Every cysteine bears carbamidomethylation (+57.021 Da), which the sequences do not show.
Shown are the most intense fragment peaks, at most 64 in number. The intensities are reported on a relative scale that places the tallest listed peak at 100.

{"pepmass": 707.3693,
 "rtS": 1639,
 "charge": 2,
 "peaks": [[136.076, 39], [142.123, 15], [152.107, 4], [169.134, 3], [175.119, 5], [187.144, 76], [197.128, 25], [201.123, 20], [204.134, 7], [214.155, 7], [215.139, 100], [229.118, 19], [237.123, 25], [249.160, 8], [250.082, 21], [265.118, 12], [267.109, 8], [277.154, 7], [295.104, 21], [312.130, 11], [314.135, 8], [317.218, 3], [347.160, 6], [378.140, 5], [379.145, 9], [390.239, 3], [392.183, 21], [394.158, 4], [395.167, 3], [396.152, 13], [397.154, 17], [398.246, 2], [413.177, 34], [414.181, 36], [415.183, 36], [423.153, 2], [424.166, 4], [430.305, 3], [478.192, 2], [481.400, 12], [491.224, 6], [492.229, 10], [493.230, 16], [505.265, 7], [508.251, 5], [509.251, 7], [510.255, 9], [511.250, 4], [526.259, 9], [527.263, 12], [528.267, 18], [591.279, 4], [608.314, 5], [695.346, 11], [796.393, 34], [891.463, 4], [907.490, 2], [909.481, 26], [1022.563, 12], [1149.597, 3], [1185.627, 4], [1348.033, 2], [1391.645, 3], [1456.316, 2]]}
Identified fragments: y1 +R at 175.12, y5 at 608.31, y6 +S at 695.35, y7 +T at 796.39, y8 +L at 909.48, y9 +L at 1022.56, y10 +Y at 1185.63, b2 +DI at 229.12, b3 +Y at 392.18, b4 +L at 505.27, y8-H2O at 891.46, a2 at 201.12, int(IYL) at 390.24, imm(Y) at 136.08
Putative peptide: DIYLLTSNGVYR
Chance of being right: 99%
PTMs: none; Molecular formula: C64H100N16O20; Theoretical neutral mass: 1412.7300 Da; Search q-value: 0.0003; Measured neutral mass: 1412.724 Da; Order not fixed by the main ion series: D1-I2, N8-Y11

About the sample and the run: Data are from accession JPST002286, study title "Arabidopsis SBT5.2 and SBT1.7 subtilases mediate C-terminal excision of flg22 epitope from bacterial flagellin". The sample: organism: Arabidopsis thaliana; strain: Columbia; material: native 2D gel piece of submerged culture medium; genotype: wild type; medium: B5 liquid medium with 1% sucrose; extract: in-gel Lys-C/trypsin digest. The sample was digested using trypsin. Instrument = Q Exactive; fragmentation = HCD.